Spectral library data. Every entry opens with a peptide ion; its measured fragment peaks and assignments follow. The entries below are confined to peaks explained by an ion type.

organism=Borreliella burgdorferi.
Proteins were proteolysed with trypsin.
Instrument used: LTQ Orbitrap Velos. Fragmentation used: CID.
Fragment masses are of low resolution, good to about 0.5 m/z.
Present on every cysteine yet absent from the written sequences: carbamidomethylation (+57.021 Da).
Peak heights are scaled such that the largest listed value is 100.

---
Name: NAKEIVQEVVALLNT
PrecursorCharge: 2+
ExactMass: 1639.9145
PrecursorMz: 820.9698
Mz: [329.25, 347.32, 460.36, 513.21, 531.41, 532.53, 612.41, 630.33, 631.33, 647.87, 655.27, 656.32, 704.32, 729.61, 761.65, 783.49, 811.93, 858.60, 912.40, 986.55, 1011.44, 1012.44, 1085.66, 1110.61, 1111.61, 1181.74, 1294.71, 1295.73, 1407.79, 1408.84]
rel_int: [5, 4, 3, 6, 6, 1, 3, 6, 2, 23, 11, 3, 17, 2, 10, 4, 100, 2, 2, 4, 18, 7, 3, 26, 10, 12, 30, 13, 13, 7]
label: ["y3-H2O", "y3", "y4", "y5-H2O", "y5", "y5 isotope", "y6-H2O", "y6", "y6 isotope", "b12 2+", "b6", "b6 isotope", "b13 2+", "y7", "b14 2+", "b7", "p-H2O 2+", "y8", "b8", "y9", "b9", "b9 isotope", "y10", "b10", "b10 isotope", "b11 or y11-NH3", "b12", "b12 isotope", "b13", "b13 isotope"]
Certainty: 90%

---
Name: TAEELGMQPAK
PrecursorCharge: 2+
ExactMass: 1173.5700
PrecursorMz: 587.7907
Mz: [173.16, 302.22, 315.31, 413.27, 425.35, 431.25, 432.29, 443.28, 444.38, 501.68, 526.23, 527.24, 544.24, 545.23, 573.33, 574.36, 575.30, 601.34, 631.36, 632.33, 714.36, 732.29, 733.41, 744.43, 745.56, 842.40, 860.34, 861.38, 873.42, 874.44, 1002.51, 1003.45]
rel_int: [3, 7, 51, 5, 5, 11, 2, 26, 4, 24, 13, 5, 41, 9, 4, 17, 5, 4, 100, 28, 7, 15, 5, 30, 11, 11, 55, 14, 22, 7, 24, 12]
label: ["b2", "b3", "y3", "b4-H2O", "y4-H2O", "b4", "b4 isotope", "y4", "y4 isotope", "y9 2+", "b5-H2O", "b5-H2O isotope", "b5", "b5 isotope", "a6", "y5", "y5 isotope", "b6", "y6", "y6 isotope", "b7-H2O", "b7", "b7 isotope", "y7", "y7 isotope", "b8-H2O", "b8", "b8 isotope", "y8", "y8 isotope", "y9", "y9 isotope"]
Certainty: 99%

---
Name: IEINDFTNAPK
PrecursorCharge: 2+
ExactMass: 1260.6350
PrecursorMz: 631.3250
Mz: [243.22, 244.16, 510.31, 567.30, 568.27, 585.38, 622.17, 792.29, 793.32, 816.51, 906.51, 907.50, 1018.38]
rel_int: [8, 15, 10, 10, 11, 13, 100, 9, 4, 14, 14, 4, 31]
label: ["b2", "y2", "y9 2+", "b5-H2O", "b5-NH3", "b5", "p-H2O 2+", "y7", "y7 isotope", "b7-NH3", "y8", "y8 isotope", "b9"]
Certainty: 99%

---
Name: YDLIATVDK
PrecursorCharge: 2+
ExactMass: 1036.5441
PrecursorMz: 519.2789
Mz: [251.19, 262.27, 279.21, 361.38, 364.38, 392.25, 393.33, 462.33, 463.40, 477.32, 487.27, 488.35, 505.33, 506.35, 510.42, 533.35, 534.32, 576.31, 577.31, 646.41, 647.45, 677.34, 758.60, 759.53, 760.59, 776.34, 874.55, 875.57]
rel_int: [9, 4, 35, 3, 2, 29, 3, 20, 4, 16, 7, 2, 23, 4, 33, 100, 16, 8, 1, 61, 11, 2, 9, 85, 22, 2, 8, 3]
label: ["a2", "y2", "b2", "y3", "a3", "b3", "b3 isotope", "y4", "y4 isotope", "a4", "b4-H2O", "b4-H2O isotope", "b4", "b4 isotope", "p-H2O 2+", "y5", "y5 isotope", "b5", "b5 isotope", "y6", "y6 isotope", "b6", "b7-H2O", "y7", "y7 isotope", "b7", "y8", "y8 isotope"]
Certainty: 99%